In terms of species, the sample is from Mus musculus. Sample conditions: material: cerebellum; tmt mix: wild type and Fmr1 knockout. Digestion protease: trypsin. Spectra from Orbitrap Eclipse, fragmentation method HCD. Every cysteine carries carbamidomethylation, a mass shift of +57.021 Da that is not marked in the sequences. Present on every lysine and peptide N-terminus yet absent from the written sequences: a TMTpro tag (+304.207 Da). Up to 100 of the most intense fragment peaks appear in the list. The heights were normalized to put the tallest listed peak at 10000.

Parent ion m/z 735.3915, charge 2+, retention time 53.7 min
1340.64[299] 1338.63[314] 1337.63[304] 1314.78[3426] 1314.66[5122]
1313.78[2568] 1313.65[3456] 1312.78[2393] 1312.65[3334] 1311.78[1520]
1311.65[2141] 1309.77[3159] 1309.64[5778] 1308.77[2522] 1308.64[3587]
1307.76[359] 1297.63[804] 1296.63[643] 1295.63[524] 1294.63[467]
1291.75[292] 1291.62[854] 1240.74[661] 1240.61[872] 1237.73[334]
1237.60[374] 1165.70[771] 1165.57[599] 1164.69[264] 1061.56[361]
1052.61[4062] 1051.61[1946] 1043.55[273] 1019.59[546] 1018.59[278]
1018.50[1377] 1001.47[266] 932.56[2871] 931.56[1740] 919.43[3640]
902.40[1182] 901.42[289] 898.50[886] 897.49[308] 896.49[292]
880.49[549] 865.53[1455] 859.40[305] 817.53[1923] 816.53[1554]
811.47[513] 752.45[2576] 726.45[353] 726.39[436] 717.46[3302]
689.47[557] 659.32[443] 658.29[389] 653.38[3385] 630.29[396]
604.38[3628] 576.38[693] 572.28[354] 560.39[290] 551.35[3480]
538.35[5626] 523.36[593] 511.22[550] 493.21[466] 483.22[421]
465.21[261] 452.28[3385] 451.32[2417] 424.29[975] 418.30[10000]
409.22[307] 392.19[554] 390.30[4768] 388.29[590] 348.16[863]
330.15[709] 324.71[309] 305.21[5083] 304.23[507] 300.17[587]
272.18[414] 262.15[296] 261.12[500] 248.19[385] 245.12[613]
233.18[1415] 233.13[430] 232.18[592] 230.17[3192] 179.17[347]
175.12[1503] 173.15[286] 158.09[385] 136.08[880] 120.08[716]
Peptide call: FVPYSYFSR (very strong)
Mods: only the fixed ones
Molecular formula: C66[13C]7H101N13[15N]2O17
Theoretical neutral mass: 1468.7675 Da
Precursor mass error: +0.6 ppm
Intensity explained: 20%
Bond coverage: 7 of 8
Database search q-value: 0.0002
Protein: Oxysterol-binding protein 1 (Osbp, Q3B7Z2)
Residues: 611-619
Residues whose order the peaks leave open: P3-Y4
Assigned peaks: 120.08 (F immonium); 136.08 (Y immonium); 158.09 (y1-NH3); 175.12 (y1); 245.12 (y2-NH3); 262.15 (y2); 305.21 (cleaved tag); 392.19 (y3-NH3); 409.22 (y3); 424.29 (a1); 452.28 (b1); 523.36 (a2); 551.35 (b2); 572.28 (y4); 659.32 (y5); 726.39 (parent-H2O++); 811.47 (b4); 880.49 (b5-H2O); 898.50 (b5); 901.42 (y7-H2O); 902.40 (y7-NH3); 919.43 (y7); 1001.47 (y8-NH3); 1018.50 (y8); 1043.55 (b6-H2O); 1061.56 (b6)
Looks chimeric with: IWLVDSK (2+), giving 451.32 (y1); 538.35 (y2); 604.38 (b2); 653.38 (y3); 717.46 (b3); 752.45 (y4); 816.53 (b4); 865.53 (y5); 931.56 (b5); 1018.59 (b6); 1051.61 (y6)